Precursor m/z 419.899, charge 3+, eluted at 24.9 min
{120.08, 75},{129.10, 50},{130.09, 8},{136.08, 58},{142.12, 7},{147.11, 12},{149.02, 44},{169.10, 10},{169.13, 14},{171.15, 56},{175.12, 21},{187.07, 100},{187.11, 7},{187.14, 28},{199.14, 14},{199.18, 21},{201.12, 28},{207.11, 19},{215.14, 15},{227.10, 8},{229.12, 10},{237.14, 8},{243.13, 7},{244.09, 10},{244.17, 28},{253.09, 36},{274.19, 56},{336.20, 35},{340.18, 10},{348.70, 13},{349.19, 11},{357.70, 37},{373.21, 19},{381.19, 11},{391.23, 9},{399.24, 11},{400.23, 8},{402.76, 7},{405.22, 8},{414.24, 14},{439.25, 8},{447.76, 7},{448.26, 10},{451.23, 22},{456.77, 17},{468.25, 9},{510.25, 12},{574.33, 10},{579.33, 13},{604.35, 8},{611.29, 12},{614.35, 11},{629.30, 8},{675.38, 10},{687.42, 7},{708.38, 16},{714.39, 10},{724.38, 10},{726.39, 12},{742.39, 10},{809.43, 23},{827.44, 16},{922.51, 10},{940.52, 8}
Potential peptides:
1) VVHDKFTIIEG (prob. 0.99)
Elemental formula: C58H92N14O17
Monoisotopic mass: 1256.6765 Da
Matched intensity: 34%
Neutral mass: 1256.675 Da
Specificity: one end was not made by the enzyme
Order not shown by the fragments: I9-G11
Annotated peaks: 187.07 [y2-18]; 120.08 [imm F]; 171.15 [a2]; 336.20 [b3]; 809.43 [b7-18]; 451.23 [b4]; 708.38 [b6-18]; 827.44 [b7]; 199.14 [b2]; 579.33 [b5]; 726.39 [b6]; 381.19 [int. HDK]; 922.51 [b8-18]; 940.52 [b8]; 405.22 [b7-18(2+)]

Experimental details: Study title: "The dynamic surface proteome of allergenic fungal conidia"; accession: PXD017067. The study profiles surface-exposed and secreted proteins of allergenic fungal conidia by trypsin shaving, comparing the Aspergillus fumigatus surface proteome across growth temperatures and germination stages, and extends the comparison to Alternaria alternata, Penicillium rubens and Cladosporium herbarum. The sample: organism: Alternaria alternata; material: resting conidia. The proteins had been digested by trypsin. MS used: Q Exactive.